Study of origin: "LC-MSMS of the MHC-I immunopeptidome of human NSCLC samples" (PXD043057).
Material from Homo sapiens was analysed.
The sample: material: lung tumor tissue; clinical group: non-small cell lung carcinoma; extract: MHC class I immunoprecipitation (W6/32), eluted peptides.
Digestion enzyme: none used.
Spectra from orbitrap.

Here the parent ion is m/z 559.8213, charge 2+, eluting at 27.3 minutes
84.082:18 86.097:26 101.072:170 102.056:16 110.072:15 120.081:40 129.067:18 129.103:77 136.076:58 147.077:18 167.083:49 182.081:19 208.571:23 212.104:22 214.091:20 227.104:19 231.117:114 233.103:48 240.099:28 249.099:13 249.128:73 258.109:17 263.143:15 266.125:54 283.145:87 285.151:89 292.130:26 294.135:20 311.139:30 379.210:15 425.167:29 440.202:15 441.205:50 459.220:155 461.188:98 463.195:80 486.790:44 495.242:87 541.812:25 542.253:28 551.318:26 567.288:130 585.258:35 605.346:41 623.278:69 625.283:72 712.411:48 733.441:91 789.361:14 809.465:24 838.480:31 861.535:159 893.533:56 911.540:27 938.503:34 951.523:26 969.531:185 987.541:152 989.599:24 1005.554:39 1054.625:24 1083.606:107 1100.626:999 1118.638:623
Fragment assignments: 263.143 = y2, 605.346 = y5, 733.441 = y6, 861.535 = y7, 989.599 = y8, 258.109 = b2, 987.541 = b8, 486.790 = y8-NH3²⁺, 240.099 = b2-H2O, 969.531 = b8-H2O, 102.056 = a1, 1118.638 = precursor, 84.082 = K-NH3 immonium, 86.097 = L/I immonium, 101.072 = Q immonium
Peptide: EQKKRVSMI
Confidence: very strong
Modifications: none; Formula: C47H87N15O14S; Monoisotopic mass: 1117.6278 Da; Precursor error: +0.3 ppm; Explained intensity: 33%; Bond coverage: 6 of 8; From protein: Alpha-adducin (ADD1, P35611); Protein's organism: Homo sapiens; Observed mass: 1117.628 Da; Order not shown by the fragments: R5-S7